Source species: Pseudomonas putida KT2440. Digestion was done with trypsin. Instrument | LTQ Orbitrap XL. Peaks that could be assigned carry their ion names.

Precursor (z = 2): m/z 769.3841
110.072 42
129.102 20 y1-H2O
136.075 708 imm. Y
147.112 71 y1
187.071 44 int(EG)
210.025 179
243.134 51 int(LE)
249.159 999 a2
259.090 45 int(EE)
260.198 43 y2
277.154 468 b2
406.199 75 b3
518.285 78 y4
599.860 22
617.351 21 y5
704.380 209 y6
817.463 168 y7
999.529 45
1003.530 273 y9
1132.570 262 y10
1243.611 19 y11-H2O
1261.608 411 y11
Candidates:
* YLEEGELSVEEIK, probability 0.95
Elemental formula: C68H108N14O26
Theoretical neutral mass: 1536.7559 Da
Mass error: -1.5 ppm
Explained intensity: 93%
Cleavages seen: 9 of 12
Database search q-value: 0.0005
Organism: Pseudomonas putida